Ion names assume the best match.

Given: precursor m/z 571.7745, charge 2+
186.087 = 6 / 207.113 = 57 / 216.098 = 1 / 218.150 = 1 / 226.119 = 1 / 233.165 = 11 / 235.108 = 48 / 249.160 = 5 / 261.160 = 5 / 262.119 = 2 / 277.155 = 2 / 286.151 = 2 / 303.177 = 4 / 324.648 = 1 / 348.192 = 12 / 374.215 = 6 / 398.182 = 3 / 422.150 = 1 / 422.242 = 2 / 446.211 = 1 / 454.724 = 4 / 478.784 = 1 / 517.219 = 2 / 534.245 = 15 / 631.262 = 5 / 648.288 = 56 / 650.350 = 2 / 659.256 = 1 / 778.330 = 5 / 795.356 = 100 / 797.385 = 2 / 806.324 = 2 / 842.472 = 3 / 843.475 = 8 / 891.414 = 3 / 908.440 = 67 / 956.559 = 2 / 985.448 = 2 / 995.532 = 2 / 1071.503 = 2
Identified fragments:
y2	303.18
y3	374.22
y4	534.25
y5	648.29
y5^2	324.65
y6	795.36
y6^2	398.18
y7	908.44
y7^2	454.72
y8	1071.50
b2	235.11
b3	348.19
y2-17	286.15
y4-17	517.22
y5-17	631.26
y6-17	778.33
y7-17	891.41
y7-17^2	446.21
a2	207.11
int. LF-28	233.17
int. YL-28	249.16
int. LF	261.16
int. FN	262.12
int. YL	277.16
int. FNC[+57.0215]	422.15
Putative IDs:
* AYLFNC[+57.0215]AQR - 99%
Modifications: carbamidomethylation on C6
Molecular formula: C50H75N15O14S
Mass error: +0.5 ppm
Backbone bonds with an ion: 7 of 8
Measured neutral mass: 1141.534 Da

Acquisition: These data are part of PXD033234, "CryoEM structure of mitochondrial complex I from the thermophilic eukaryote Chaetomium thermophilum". Organism(s): Thermochaetoides thermophila. Sample conditions: material: purified mitochondrial complex I. Peptides were produced with trypsin as the protease. For these measurements the instrument was Orbitrap Fusion Lumos and fragmentation was done by HCD.